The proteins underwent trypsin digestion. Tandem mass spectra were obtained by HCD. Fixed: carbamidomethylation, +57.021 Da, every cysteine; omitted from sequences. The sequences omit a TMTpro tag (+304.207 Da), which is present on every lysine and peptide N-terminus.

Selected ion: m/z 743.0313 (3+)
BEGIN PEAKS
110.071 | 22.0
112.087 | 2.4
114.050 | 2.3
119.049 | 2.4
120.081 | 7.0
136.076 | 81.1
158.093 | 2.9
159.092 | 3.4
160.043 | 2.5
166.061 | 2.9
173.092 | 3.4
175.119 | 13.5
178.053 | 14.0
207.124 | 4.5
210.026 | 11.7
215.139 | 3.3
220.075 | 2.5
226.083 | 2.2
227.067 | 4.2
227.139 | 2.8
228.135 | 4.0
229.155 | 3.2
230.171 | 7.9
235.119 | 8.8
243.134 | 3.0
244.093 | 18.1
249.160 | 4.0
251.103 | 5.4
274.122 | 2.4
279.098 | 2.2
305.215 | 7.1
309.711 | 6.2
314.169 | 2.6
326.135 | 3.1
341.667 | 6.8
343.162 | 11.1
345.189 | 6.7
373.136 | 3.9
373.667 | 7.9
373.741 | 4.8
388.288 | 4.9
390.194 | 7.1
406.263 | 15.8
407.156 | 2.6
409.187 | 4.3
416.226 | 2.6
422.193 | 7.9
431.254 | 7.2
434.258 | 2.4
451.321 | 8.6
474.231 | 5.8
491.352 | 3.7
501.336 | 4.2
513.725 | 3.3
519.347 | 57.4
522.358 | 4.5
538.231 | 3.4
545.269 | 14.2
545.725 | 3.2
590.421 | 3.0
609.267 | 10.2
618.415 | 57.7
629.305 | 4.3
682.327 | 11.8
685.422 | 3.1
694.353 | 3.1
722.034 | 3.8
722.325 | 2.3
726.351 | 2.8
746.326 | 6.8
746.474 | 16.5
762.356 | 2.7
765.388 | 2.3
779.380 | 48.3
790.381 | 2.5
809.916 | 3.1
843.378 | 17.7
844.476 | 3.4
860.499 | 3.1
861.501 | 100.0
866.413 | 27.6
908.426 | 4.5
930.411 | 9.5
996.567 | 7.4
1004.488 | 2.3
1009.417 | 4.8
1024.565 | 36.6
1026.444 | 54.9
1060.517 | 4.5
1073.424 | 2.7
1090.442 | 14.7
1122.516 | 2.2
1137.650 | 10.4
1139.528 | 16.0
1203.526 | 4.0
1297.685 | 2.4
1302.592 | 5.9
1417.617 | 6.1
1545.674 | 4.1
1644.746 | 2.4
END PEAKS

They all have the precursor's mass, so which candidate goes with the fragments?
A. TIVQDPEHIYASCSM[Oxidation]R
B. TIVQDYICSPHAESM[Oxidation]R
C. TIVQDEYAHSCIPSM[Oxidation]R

TIVQDYICSPHAESM[Oxidation]R (B). Tally of matched b and y ions: 7 for A, 21 for B and 7 for C.

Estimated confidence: firm, 99%
Annotation:
m/z 175.119: y1
m/z 409.187: y3
m/z 538.231: y4
m/z 609.267: y5
m/z 746.326: y6
m/z 373.667: y6++
m/z 843.378: y7
m/z 422.193: y7++
m/z 930.411: y8
m/z 1090.442: y9
m/z 545.725: y9++
m/z 1203.526: y10
m/z 406.263: b1
m/z 519.347: b2
m/z 618.415: b3
m/z 746.474: b4
m/z 861.501: b5
m/z 1024.565: b6
m/z 1137.650: b7
m/z 1297.685: b8
m/z 809.916: b11++
m/z 158.093: y1-NH3
m/z 345.189: y3-CH4SO
m/z 474.231: y4-CH4SO
m/z 545.269: y5-CH4SO
m/z 682.327: y6-CH4SO
m/z 341.667: y6-CH4SO++
m/z 779.380: y7-CH4SO
m/z 390.194: y7-CH4SO++
m/z 866.413: y8-CH4SO
m/z 1026.444: y9-CH4SO
m/z 1073.424: y9-NH3
m/z 513.725: y9-CH4SO++
m/z 1139.528: y10-CH4SO
m/z 1302.592: y11-CH4SO
m/z 1417.617: y12-CH4SO
m/z 1545.674: y13-CH4SO
m/z 1644.746: y14-CH4SO
m/z 501.336: b2-H2O
m/z 844.476: b5-NH3
m/z 491.352: a2
m/z 590.421: a3
m/z 996.567: a6
m/z 207.124: int. PH-CO
m/z 228.135: int. VQ
m/z 235.119: int. PH
m/z 244.093: int. QD
m/z 251.103: int. DY-CO
m/z 274.122: int. IC
m/z 279.098: int. DY
m/z 343.162: int. VQD
m/z 407.156: int. QDY
m/z 110.071: imm(H)
m/z 112.087: imm(R-NH3)
m/z 136.076: imm(Y)
m/z 305.215: intact tag